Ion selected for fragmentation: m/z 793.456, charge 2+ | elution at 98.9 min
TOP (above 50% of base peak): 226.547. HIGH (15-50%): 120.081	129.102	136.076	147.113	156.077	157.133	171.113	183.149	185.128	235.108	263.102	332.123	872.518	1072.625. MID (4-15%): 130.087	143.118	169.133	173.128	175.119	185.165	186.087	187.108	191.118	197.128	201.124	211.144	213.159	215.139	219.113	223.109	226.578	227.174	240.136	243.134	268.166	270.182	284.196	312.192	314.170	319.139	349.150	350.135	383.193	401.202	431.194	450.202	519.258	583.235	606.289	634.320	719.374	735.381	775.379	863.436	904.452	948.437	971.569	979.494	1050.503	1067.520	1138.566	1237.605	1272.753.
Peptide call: AIESLTVAELAELVK - secure, 99%
PTMs: none
Source protein: Large ribosomal subunit protein bL12 (rplL, A0ABX5QTP8)
Residues: 9-23
Stretches of unproven order: A1-I2, A8-V14
Matched peaks:
ion	m/z
y1-18	129.10
y1-17	130.09
y1	147.11
a2	157.13
b2	185.13
b3	314.17
b4-18	383.19
b4	401.20
y8	872.52
y9	971.57
y10	1072.63
y12	1272.75

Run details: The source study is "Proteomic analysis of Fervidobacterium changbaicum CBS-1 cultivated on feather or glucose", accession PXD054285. Sample from Fervidobacterium changbaicum. Experimental condition: strain: CBS-1; genome: CP026721. Digestion protease: trypsin. The measurements were made on Orbitrap Exploris 480.